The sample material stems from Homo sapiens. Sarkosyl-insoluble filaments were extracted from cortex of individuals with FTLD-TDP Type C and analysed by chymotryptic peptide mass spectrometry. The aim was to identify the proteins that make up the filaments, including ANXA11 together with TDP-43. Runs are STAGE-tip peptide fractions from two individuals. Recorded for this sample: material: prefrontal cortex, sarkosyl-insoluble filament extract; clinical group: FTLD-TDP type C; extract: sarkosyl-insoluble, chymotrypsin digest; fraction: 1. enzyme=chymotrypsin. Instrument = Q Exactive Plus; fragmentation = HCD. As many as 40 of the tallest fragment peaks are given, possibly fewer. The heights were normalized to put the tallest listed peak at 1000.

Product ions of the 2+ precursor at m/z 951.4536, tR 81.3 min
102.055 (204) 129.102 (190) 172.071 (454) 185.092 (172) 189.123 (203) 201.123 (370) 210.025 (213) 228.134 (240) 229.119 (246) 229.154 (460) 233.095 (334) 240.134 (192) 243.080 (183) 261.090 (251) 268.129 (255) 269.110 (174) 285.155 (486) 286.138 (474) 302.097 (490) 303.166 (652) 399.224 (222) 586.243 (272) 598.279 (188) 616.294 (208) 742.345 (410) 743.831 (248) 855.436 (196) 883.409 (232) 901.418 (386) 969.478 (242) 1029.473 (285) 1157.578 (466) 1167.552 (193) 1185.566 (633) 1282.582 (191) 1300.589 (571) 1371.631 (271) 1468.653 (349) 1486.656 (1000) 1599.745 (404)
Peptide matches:
* EMEQNLRQGVDADINGL - 0.99
Modifications: none | Elemental formula: C77H128N24O30S | Theoretical neutral mass: 1900.8949 Da | Share of listed intensity explained: 76% | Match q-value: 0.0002 | Order not shown by the fragments: E1-M2, E3-L6, G9-V10, G16-L17
What each peak is: 102.055 = a1 | 172.071 = int. NG | 189.123 = y2 | 201.123 = int. DI-CO | 228.134 = int. NL | 229.119 = int. DI | 233.095 = a2 | 243.080 = b2-H2O | 261.090 = b2 | 285.155 = y3-H2O | 286.138 = y3-NH3 | 302.097 = int. DAD | 303.166 = y3 | 399.224 = y4-NH3 | 743.831 = b13 2+ | 883.409 = b7-H2O | 901.418 = b7 | 1029.473 = b8 | 1157.578 = y11 | 1167.552 = b10-H2O | 1185.566 = b10 | 1282.582 = b11-H2O | 1300.589 = b11 | 1371.631 = b12 | 1468.653 = b13-H2O | 1486.656 = b13 | 1599.745 = b14